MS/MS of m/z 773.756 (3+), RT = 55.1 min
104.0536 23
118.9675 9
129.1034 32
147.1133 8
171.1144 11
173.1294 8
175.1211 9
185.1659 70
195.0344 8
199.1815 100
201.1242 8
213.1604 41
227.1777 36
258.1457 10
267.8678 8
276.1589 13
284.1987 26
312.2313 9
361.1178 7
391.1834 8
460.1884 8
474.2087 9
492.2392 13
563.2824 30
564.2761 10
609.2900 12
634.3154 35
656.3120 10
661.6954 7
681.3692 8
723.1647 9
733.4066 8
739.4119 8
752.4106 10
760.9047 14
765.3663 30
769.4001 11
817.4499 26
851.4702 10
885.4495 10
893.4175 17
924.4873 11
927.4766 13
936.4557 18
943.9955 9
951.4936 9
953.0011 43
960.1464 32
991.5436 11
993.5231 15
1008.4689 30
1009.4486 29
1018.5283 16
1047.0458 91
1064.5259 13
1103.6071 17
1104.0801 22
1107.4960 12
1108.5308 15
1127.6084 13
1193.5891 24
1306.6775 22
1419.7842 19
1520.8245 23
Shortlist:
* ILGMGDVLTLIEKAQQAFDEK, probability 99%
Elemental formula: C103H171N25O33S; Theoretical neutral mass: 2318.2192 Da; Cleavages seen: 15 of 20; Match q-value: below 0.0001; Protein match: Signal recognition particle protein (ffh, A0A8S0XCP6); Residues: 292-312; Precursor neutral mass: 2318.246 Da; Order taken from the database: D6-V7, A14-Q16, A17-F18
Assigned peaks:
147.1133,y1 +K
276.1589,y2 +E
391.1834,y3 +D
609.2900,y5 +AF
936.4557,y8 +AQQ
1064.5259,y9 +K
1193.5891,y10 +E
1306.6775,y11 +I
1419.7842,y12 +L
1520.8245,y13 +T
760.9047,y13^2
817.4499,y14^2 +L
924.4873,y16^2 +DV
953.0011,y17^2 +G
1018.5283,y18^2 +M
1047.0458,y19^2 +G
227.1777,b2 +IL
284.1987,b3 +G
129.1034,y1-H2O
258.1457,y2-H2O
943.9955,y17-H2O^2
199.1815,a2
171.1144,int LG
361.1178,int GMGD
104.0536,imm M
Probable co-eluting peptide: IVVAYDKTGKPITTHDLEVDGAMAAWMR (4+), giving y1 175.1211, b2 213.1604, b3 312.2313, y3 492.2392, y4 563.2824, y5 634.3154, y8 893.4175

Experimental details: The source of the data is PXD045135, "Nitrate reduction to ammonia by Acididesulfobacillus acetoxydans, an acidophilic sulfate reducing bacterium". The specimen is from Acididesulfobacillus acetoxydans. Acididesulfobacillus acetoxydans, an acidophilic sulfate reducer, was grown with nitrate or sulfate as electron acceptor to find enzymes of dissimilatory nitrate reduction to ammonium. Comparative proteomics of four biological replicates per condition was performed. Proteolysis: trypsin. Run on Orbitrap Exploris 480, fragmented with HCD.